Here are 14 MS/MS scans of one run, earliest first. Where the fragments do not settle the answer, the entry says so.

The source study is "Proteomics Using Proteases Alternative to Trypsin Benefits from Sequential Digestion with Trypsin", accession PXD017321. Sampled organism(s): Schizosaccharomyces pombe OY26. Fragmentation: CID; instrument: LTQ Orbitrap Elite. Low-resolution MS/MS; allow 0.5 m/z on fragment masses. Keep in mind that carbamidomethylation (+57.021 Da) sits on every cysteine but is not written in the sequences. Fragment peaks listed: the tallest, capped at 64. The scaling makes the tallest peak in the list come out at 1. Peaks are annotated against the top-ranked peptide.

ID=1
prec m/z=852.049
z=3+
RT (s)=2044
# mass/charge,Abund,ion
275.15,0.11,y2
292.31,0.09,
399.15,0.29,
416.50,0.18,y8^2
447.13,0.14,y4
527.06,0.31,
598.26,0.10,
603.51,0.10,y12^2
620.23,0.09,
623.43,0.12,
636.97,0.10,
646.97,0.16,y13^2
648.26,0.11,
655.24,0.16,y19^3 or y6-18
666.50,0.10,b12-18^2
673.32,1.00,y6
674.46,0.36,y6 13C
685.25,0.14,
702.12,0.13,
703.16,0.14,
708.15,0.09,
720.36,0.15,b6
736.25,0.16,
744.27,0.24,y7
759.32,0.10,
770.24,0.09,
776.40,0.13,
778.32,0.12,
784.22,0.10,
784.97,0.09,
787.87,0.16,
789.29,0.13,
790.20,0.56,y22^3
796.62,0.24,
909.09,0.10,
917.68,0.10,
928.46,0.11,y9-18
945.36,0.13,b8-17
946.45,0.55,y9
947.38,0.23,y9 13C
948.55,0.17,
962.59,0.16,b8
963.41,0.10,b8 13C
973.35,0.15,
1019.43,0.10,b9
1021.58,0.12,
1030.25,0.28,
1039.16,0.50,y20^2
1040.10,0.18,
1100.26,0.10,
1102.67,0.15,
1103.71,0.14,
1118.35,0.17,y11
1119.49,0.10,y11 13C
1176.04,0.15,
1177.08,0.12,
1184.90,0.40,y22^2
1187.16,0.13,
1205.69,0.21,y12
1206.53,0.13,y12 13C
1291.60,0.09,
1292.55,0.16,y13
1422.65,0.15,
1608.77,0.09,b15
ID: SVYKNQNQGNESSGDN[+0.9840]SAPEGDKK (prob. 90%)
Share of listed intensity explained: 56%; Taxon: Schizosaccharomyces pombe; Observed mass: 2553.125 Da

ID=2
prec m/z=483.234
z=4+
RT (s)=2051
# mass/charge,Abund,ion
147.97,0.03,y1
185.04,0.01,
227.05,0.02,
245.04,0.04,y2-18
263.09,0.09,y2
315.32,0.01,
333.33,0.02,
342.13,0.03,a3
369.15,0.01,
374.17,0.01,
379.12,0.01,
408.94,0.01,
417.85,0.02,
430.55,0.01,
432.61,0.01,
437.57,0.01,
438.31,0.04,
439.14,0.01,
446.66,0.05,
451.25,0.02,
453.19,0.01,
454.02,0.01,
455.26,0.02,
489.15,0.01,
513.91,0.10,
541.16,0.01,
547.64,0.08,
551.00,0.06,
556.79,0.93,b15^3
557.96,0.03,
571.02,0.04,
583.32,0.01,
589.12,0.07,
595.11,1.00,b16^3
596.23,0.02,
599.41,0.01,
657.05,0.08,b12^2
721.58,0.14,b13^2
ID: IKKNSARQVN[+0.9840]GDEPEDE (prob. 60%) / IKKN[+0.9840]SARQVNGDEPEDE (prob. 30%)
Taxon: Schizosaccharomyces pombe; Observed mass: 1928.907 Da

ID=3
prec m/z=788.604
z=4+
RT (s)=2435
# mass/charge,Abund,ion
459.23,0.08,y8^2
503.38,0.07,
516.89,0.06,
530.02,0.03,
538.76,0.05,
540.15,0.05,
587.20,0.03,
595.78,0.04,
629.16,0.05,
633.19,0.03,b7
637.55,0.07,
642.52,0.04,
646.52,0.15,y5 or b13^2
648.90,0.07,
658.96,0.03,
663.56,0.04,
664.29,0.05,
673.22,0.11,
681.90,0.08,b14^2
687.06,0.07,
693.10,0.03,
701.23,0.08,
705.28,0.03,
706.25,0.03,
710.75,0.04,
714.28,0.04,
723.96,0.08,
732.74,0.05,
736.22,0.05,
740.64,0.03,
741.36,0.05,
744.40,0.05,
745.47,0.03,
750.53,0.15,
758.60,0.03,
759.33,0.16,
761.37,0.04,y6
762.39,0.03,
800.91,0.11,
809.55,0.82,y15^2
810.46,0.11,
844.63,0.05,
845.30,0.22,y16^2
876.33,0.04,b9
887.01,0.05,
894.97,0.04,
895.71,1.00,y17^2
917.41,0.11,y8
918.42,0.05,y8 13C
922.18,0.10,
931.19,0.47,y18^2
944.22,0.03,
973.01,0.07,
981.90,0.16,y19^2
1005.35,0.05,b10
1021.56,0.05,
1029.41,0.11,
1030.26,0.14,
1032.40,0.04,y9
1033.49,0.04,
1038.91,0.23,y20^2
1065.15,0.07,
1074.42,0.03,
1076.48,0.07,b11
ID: SAKGSSDENEANTATAPSSNEAN[+0.9840]GVDKKQNE (prob. 80%)
Observed mass: 3150.387 Da

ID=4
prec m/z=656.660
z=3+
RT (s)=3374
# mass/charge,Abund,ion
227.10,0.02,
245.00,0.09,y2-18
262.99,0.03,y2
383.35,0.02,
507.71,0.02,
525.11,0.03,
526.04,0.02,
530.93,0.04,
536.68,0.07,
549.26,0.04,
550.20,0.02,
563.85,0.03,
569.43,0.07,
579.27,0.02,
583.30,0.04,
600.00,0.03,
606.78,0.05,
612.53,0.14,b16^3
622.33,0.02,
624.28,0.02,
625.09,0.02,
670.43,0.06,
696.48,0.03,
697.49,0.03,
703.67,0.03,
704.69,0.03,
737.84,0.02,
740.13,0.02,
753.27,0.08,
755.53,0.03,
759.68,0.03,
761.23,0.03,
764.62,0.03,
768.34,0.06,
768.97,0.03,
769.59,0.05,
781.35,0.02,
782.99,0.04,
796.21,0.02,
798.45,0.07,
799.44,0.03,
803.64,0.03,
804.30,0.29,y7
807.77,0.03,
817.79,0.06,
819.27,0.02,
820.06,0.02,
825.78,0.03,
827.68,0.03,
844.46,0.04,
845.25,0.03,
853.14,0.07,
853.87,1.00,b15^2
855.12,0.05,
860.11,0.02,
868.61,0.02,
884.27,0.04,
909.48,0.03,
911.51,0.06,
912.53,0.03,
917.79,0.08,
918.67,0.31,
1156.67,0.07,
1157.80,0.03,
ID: SNLDIHKDKLDQQAVED (prob. 99%)
Share of listed intensity explained: 39%; Taxon: Schizosaccharomyces pombe; Observed mass: 1966.958 Da; Termini: one end was not made by the enzyme

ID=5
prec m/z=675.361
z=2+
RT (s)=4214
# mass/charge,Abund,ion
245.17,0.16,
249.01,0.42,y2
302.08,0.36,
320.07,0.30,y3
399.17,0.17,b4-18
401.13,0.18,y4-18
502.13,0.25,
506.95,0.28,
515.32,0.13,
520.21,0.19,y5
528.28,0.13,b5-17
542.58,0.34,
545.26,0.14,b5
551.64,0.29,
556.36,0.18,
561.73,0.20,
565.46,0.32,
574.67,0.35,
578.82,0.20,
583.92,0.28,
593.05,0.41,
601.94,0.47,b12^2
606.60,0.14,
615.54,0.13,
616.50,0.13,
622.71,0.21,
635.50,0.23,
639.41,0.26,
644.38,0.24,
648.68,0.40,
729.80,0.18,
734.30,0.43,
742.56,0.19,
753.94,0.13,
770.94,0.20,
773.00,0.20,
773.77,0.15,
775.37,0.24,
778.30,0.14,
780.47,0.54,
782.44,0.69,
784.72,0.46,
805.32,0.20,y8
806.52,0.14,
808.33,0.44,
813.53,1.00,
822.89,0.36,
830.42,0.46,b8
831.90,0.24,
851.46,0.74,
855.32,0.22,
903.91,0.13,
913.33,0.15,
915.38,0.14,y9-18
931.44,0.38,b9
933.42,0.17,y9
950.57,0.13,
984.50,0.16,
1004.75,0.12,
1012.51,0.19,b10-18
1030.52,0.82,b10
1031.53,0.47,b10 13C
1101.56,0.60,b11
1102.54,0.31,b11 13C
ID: TTTLKN[+0.9840]GLTVATE (prob. 90%)
Share of listed intensity explained: 31%; Taxon: Schizosaccharomyces pombe; Observed mass: 1348.707 Da

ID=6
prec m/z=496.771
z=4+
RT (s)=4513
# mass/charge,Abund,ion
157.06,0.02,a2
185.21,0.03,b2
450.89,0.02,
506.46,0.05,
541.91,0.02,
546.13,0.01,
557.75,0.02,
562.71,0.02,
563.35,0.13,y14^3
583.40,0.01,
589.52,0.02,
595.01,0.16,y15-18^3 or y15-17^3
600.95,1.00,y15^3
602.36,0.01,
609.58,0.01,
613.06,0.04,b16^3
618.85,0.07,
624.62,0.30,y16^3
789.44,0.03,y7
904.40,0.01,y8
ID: LAIARIQWKN[+0.9840]GLDKNNE (prob. 85%)
Share of listed intensity explained: 87%; Taxon: Schizosaccharomyces pombe; Observed mass: 1983.055 Da

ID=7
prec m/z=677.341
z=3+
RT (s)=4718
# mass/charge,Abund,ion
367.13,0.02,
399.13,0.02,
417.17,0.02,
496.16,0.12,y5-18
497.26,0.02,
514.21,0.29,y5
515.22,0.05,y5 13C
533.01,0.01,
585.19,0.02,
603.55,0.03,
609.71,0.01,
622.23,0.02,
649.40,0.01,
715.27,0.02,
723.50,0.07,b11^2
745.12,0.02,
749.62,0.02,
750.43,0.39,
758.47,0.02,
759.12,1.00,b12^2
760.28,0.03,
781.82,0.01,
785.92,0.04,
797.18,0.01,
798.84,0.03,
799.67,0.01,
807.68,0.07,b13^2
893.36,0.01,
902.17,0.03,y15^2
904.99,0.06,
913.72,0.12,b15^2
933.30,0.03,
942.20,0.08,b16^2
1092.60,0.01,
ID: QVQIWRRSYDIAPPN[+0.9840]GE (prob. 95%)
Share of listed intensity explained: 67%; Taxon: Schizosaccharomyces pombe; Observed mass: 2029.001 Da

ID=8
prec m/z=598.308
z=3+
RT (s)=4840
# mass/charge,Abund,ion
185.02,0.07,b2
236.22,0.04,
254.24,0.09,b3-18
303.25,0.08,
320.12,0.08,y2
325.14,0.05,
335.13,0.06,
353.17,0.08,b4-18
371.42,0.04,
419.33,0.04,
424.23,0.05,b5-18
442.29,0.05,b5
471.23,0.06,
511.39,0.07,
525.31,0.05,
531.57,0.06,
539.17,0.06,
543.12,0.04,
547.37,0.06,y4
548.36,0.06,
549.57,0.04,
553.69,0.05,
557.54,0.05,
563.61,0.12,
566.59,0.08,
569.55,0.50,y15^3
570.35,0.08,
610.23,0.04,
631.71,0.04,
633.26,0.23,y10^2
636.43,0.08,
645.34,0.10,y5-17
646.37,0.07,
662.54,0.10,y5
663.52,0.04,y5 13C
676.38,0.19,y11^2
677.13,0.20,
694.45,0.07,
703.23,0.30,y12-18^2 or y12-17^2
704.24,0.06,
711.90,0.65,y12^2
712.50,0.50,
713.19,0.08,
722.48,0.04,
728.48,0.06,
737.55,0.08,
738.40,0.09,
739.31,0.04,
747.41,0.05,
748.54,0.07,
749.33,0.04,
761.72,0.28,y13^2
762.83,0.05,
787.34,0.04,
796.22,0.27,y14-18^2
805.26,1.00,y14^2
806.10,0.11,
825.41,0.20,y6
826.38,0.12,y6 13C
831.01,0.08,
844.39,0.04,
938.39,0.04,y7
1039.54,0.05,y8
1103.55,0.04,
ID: SPSVASPKTLYDKVWD (prob. 99%)
Share of listed intensity explained: 60%; Taxon: Schizosaccharomyces pombe; Observed mass: 1791.902 Da; Termini: one end was not made by the enzyme

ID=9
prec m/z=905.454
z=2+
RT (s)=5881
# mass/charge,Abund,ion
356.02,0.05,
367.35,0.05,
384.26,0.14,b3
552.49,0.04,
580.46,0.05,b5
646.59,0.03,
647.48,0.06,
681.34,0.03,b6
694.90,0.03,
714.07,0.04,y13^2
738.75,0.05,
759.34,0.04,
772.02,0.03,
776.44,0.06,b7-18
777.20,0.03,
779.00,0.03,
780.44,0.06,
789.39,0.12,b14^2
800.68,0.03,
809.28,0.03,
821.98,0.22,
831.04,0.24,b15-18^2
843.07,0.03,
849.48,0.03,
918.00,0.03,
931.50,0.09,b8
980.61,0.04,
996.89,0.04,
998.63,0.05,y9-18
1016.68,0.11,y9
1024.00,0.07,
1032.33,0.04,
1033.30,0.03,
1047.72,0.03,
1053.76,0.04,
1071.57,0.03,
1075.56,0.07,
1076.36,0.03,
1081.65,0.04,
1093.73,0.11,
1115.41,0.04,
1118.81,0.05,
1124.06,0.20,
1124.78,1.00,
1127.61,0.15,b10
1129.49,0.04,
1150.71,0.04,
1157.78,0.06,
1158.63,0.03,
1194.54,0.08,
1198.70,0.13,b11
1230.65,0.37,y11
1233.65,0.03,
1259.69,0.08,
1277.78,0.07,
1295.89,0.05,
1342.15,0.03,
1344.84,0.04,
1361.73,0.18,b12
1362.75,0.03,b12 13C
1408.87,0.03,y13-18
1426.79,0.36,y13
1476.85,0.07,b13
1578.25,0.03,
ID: [+26.0157]-NNEPVTLHPVAYDTTI (prob. 80%)
Observed mass: 1808.893 Da

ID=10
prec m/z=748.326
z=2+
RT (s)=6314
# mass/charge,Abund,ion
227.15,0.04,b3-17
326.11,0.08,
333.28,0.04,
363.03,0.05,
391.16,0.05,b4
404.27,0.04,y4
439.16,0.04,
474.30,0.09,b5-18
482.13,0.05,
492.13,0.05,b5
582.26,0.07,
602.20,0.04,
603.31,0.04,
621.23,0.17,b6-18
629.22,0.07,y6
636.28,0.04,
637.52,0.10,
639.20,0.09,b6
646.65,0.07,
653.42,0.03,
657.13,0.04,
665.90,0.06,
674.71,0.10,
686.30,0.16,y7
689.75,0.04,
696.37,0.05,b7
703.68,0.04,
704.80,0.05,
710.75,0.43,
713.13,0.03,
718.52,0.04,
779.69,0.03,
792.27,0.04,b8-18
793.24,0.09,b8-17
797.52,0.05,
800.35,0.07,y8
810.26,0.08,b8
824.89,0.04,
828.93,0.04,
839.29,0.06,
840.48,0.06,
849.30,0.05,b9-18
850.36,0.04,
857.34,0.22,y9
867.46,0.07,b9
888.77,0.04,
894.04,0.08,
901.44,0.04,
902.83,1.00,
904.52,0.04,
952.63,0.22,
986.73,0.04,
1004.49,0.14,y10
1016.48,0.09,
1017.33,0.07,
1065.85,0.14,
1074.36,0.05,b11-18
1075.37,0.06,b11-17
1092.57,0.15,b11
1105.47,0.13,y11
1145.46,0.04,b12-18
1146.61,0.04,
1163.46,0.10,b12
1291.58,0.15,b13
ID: N[+0.9840]GAFTFGNGPQAQGE (prob. 95%)
Share of listed intensity explained: 38%; Taxon: Schizosaccharomyces pombe; Observed mass: 1494.637 Da

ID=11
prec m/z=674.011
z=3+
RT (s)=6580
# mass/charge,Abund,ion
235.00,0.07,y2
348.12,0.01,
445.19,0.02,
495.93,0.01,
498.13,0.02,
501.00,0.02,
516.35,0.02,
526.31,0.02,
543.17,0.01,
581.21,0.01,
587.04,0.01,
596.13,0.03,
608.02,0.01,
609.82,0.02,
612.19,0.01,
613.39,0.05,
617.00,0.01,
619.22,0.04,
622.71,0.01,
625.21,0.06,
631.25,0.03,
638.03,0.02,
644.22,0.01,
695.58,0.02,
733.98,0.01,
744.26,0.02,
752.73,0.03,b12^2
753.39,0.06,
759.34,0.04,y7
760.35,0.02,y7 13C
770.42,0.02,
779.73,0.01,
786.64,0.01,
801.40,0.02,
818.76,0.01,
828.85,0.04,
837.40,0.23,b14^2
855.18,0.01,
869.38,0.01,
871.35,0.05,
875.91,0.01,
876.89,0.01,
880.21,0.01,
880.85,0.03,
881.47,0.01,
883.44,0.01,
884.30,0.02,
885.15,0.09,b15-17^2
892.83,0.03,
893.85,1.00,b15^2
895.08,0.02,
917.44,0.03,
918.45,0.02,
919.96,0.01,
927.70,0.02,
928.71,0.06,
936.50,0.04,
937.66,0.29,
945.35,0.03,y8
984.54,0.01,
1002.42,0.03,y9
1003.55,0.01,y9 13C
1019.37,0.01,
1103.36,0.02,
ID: WN[+0.9840]KLNLFTGWKDPALSE (prob. 85%) / WNKLN[+0.9840]LFTGWKDPALSE (prob. 10%)
Share of listed intensity explained: 52%; Taxon: Schizosaccharomyces pombe; Observed mass: 2019.011 Da

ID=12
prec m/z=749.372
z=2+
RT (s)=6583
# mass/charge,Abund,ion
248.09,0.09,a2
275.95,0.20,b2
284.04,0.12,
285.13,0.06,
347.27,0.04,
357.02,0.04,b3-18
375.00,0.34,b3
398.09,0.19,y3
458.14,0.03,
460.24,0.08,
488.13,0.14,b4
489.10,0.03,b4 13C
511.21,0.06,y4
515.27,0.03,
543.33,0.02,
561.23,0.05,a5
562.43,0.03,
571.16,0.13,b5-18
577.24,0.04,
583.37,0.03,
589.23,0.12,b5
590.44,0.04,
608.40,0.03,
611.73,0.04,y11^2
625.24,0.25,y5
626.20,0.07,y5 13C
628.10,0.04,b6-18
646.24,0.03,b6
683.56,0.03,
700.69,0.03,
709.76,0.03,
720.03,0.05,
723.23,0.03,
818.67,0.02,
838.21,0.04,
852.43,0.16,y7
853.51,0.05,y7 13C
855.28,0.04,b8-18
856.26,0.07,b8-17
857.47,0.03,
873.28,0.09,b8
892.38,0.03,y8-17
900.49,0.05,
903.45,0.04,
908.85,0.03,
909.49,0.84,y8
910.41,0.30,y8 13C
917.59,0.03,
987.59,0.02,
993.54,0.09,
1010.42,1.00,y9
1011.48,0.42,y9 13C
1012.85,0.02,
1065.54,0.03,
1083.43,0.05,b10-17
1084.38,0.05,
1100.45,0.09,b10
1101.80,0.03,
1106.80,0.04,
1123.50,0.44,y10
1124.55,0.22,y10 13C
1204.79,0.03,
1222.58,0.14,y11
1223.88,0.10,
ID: N[+0.9840]CVITGNLNILEH (prob. 99%)
Share of listed intensity explained: 81%; Taxon: Schizosaccharomyces pombe; Observed mass: 1496.729 Da

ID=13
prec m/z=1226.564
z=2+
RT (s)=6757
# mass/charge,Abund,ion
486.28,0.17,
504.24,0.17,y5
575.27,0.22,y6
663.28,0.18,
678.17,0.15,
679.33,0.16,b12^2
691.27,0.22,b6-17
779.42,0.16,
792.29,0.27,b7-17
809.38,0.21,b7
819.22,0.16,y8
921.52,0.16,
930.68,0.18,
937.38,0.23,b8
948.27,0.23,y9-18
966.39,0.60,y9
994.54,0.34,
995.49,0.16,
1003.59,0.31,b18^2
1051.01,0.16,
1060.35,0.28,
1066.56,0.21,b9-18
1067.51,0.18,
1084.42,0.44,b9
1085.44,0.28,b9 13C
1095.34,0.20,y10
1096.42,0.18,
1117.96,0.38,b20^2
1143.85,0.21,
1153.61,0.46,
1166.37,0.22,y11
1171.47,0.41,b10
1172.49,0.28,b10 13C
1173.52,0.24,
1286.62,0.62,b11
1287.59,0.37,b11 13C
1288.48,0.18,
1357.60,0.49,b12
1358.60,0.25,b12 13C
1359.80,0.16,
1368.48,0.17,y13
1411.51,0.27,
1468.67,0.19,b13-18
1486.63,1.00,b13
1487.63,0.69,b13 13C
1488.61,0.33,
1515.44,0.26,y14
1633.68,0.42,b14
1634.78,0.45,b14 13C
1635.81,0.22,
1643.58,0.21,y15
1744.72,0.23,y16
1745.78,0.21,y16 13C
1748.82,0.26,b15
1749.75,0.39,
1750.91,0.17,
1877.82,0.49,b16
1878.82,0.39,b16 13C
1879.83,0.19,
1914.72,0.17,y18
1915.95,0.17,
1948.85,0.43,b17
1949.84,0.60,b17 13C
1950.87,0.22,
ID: LFNYGLTKFSDAEFDEAGIDAE (prob. 99%)
Share of listed intensity explained: 70%; Taxon: Schizosaccharomyces pombe; Observed mass: 2451.113 Da; Termini: one end was not made by the enzyme

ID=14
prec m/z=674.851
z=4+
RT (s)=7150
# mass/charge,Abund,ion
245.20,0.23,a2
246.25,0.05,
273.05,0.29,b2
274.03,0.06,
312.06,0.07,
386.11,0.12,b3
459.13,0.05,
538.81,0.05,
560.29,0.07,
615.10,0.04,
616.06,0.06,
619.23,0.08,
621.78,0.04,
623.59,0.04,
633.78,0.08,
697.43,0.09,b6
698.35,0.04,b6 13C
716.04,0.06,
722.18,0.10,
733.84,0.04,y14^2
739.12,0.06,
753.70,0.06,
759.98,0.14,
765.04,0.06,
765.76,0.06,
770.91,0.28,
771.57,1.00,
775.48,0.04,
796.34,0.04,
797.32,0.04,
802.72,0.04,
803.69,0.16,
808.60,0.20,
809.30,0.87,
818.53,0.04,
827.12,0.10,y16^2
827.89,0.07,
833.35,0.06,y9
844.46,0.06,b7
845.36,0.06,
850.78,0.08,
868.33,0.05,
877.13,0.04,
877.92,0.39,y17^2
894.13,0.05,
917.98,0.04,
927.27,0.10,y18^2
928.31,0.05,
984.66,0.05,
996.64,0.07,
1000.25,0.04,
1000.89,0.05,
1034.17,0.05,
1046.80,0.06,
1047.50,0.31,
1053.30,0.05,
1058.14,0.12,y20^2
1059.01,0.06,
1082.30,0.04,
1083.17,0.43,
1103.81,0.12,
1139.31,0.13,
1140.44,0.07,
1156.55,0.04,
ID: [+26.0157]-VFLPVDFVTADKFDKDAKVGSATAE (prob. 80%)
Observed mass: 2695.375 Da